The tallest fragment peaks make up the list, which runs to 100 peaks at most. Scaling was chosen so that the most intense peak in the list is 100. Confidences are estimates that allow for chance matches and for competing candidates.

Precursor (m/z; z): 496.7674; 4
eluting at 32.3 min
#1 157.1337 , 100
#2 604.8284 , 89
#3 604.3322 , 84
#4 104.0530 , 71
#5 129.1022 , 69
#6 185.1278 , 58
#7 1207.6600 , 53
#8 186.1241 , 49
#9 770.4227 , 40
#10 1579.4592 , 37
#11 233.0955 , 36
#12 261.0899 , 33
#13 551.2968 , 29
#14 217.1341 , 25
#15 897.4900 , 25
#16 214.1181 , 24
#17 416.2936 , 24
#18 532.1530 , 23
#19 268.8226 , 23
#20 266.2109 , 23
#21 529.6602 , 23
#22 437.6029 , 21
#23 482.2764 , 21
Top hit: ALMEFGKPFGTQNFLKR
P(correct): 0.90
PTMs: none; Formula: C92H142N24O23S; Mass error: +0.2 ppm; Bonds covered: 5 of 16; Source protein: Carbon monoxide dehydrogenase (cooS, A0A4P9CC47); Position in protein: 149-165; Taxon: Eubacterium maltosivorans; Neutral mass: 1983.040 Da
Matched peaks: y3 at 416.2936, y8^2 at 482.2764, y10 at 1207.6600, y10^2 at 604.3322, y13^2 at 770.4227, b2 at 185.1278, a2 at 157.1337, int(GK) at 186.1241, int(ME-CO) at 233.0955, int(ME) at 261.0899, M immonium at 104.0530, y10^2 M+1 at 604.8284

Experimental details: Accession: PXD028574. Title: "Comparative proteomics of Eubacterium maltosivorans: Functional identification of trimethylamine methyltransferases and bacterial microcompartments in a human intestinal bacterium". The biological material was derived from Eubacterium maltosivorans. Conditions of this sample: material: cells; medium: basal medium with 2.5 g/L peptone and 2.5 g/L yeast extract; treatment: betaine; dose: 20 mM; time: late exponential phase. The peptides come from proteins digested with trypsin. Acquisition: HCD on Orbitrap Exploris 480.